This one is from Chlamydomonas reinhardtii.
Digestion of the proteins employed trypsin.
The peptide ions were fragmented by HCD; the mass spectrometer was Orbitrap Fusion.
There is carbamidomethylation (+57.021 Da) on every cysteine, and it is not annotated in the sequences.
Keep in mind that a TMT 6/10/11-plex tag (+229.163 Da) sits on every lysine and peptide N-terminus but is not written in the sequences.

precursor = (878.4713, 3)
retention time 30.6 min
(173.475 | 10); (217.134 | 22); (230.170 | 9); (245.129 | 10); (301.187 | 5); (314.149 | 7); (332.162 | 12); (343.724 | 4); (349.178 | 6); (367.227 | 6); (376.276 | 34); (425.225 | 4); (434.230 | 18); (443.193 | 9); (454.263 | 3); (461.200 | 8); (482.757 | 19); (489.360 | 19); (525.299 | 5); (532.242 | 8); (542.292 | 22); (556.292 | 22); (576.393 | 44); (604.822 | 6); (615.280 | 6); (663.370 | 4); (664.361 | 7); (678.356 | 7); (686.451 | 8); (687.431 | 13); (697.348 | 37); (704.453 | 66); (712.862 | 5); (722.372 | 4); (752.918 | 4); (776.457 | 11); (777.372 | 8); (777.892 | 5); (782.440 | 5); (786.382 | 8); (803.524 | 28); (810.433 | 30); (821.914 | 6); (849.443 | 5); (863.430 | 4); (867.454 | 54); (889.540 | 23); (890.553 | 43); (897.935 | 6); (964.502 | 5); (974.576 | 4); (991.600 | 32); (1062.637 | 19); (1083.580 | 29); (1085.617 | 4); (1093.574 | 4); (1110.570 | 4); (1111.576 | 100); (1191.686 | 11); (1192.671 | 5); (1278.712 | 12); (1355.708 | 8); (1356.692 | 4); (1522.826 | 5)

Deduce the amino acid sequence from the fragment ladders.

Neutral mass 2632.392 Da (precursor m/z 878.4713, 3+).

y ladder (C-terminus first), start = water + proton (19.018):
y1 376.276: +357.258 = K(+229.16)
y2 489.360: +113.084 = L/I
y3 576.393: +87.033 = S
y4 704.453: +128.060 = Q
y5 803.524: +99.071 = V
y6 890.553: +87.029 = S
y7 991.600: +101.047 = T
y8 1062.637: +71.037 = A
y9 1191.686: +129.049 = E
y10 1278.712: +87.026 = S
y12 1522.826: +244.114 = a gap consistent with F + P, or L/I + M
Step from the final y ion to the whole peptide (MH+): 1110.57 = an unassigned stretch

In the b series, reading runs from the N-terminus and begins at a proton (1.007):
b1 367.227: +366.220 = H with the terminal +229.16
b2 454.263: +87.036 = S
b3 525.299: +71.036 = A
b5 697.348: +172.049 = a gap consistent with D + G
b6 810.433: +113.085 = L/I
b7 867.454: +57.021 = G
b8 964.502: +97.048 = P
b9 1111.576: +147.074 = F
b11 1355.708: +244.132 = a gap consistent with F + P, or L/I + M

Combined: HSA<gap 172.049>LGPF<gap 244.132>SEATSVQSLK. These steps give only the mass of each gap. I and L are not distinguished.

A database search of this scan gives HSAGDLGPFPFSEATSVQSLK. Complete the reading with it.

The gap of 172.049 is GD, calculated 172.048.
The gap of 244.132 is PF, calculated 244.121.
Whole peptide: calculated 2632.390 Da, measured 2632.392.

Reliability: 99%
Fragment ions: internal PF-CO = 217.134, whole tag = 230.170, internal PF = 245.129, internal PFS-H2O = 314.149, internal PFS = 332.162, y(4)-H2O^2+ = 343.724, b(5)^2+ = 349.178, b(1) = 367.227, y(1) = 376.276, b(7)-H2O^2+ = 425.225, b(7)^2+ = 434.230, b(2) = 454.263, b(8)^2+ = 482.757, y(2) = 489.360, b(3) = 525.299, internal PFSEA = 532.242, b(9)^2+ = 556.292, y(3) = 576.393, b(10)^2+ = 604.822, b(11)^2+ = 678.356, y(4)-NH3 = 687.431, b(5) = 697.348, y(4) = 704.453, b(12)-H2O^2+ = 712.862, y(12)-H2O^2+ = 752.918, a(6) = 782.440, y(5) = 803.524, b(6) = 810.433, b(14)^2+ = 821.914, b(7)-H2O = 849.443, b(15)-H2O^2+ = 863.430, b(7) = 867.454, y(6) = 890.553, b(8) = 964.502, y(7)-NH3 = 974.576, y(7) = 991.600, y(8) = 1062.637, a(9) = 1083.580, b(9)-H2O = 1093.574, b(9) = 1111.576, y(9) = 1191.686, y(10) = 1278.712, b(11) = 1355.708, y(12) = 1522.826